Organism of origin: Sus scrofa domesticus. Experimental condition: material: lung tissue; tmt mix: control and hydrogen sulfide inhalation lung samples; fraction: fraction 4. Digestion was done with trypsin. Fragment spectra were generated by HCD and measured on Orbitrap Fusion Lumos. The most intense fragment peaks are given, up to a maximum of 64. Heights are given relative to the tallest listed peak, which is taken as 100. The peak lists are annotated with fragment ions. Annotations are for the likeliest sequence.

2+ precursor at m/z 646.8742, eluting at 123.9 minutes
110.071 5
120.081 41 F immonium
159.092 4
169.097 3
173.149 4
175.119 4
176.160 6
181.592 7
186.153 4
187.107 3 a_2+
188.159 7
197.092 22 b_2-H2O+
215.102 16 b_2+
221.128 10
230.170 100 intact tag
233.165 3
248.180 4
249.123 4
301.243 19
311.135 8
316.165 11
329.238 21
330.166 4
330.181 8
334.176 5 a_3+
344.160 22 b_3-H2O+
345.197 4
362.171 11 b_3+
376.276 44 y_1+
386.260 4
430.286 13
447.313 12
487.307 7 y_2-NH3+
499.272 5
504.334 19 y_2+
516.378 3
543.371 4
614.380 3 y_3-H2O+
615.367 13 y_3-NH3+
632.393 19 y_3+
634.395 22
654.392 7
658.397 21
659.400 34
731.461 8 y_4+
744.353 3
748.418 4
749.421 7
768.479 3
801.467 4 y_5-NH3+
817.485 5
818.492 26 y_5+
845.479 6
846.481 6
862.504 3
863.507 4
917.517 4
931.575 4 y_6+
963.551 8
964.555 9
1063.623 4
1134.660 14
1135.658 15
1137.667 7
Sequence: [+42.0106]-ATFISVQQK[+229.1629]
Posterior probability: 0.99
Molecular formula: C56[13C]4H98N13[15N]O17; Matched intensity: 50%